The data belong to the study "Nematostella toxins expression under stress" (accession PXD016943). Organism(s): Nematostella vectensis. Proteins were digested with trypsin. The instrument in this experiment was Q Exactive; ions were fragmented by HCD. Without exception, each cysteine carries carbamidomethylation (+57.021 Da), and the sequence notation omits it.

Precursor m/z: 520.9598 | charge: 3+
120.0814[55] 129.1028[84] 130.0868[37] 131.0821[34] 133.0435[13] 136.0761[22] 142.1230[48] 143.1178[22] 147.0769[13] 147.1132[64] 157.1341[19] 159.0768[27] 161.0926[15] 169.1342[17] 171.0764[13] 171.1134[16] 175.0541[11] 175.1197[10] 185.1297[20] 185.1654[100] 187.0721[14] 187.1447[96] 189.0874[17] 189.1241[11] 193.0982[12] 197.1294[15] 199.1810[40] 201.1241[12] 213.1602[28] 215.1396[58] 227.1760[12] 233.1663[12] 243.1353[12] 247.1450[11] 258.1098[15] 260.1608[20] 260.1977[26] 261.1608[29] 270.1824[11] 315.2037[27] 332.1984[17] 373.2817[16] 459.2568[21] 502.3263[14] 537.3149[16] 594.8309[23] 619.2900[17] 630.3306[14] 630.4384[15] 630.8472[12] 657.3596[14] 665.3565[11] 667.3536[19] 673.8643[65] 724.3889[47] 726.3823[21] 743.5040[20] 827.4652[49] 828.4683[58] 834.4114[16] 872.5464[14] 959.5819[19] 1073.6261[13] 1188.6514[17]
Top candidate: ITSADNSEIKELLK
Confidence in the match: confident, 99%
Mods: none
Elemental formula: C67H117N17O25
Precursor mass error: +10.8 ppm
Intensity explained: 39%
Termini: one end was not made by the enzyme
Fragment annotation:
  187.1447 y3^2
  129.1028 y1-H2O
  673.8643 y12^2
  147.1132 y1
  215.1396 b2
  724.3889 y13^2
  130.0868 y1-NH3
  260.1977 y2
  594.8309 y10^2
  743.5040 y6
  959.5819 y8
  1188.6514 y10
  373.2817 y3
  537.3149 y9^2
  197.1294 b2-H2O
  872.5464 y7
  502.3263 y4
  1073.6261 y9
  665.3565 y12-NH3^2